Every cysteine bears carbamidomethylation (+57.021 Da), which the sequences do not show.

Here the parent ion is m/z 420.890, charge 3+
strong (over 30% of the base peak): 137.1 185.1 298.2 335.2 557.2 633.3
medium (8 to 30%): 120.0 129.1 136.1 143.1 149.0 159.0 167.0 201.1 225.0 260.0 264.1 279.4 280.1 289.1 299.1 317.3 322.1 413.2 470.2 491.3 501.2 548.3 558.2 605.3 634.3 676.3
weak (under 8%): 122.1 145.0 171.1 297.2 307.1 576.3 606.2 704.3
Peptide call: R(+10)PAPSGGASGDLR(+10) - 99%
Elemental formula: C38[13C]12H85N11[15N]8O18; Calculated monoisotopic mass: 1259.6485 Da; Bonds covered: 10 of 12; Measured neutral mass: 1259.648 Da; Residues the ladder does not order: R1-P2, P4-S5
Fragment assignments: 185.1 -> y1 | 260.0 -> b5++ | 264.1 -> b2 | 298.2 -> y2 | 307.1 -> a3 | 317.3 -> b7++ | 335.2 -> b3 | 413.2 -> y3 | 470.2 -> y4 | 491.3 -> a5 | 501.2 -> b5-H2O | 557.2 -> y5 | 558.2 -> y5 iso1 | 576.3 -> b6 | 633.3 -> b7 | 634.3 -> b7 iso1 | 704.3 -> b8

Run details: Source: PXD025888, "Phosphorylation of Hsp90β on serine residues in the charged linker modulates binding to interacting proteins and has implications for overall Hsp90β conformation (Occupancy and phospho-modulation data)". The biological source of the sample is Homo sapiens. The experiment used Orbitrap Fusion as its mass spectrometer. The fragment scans are low resolution (about ±0.5 m/z).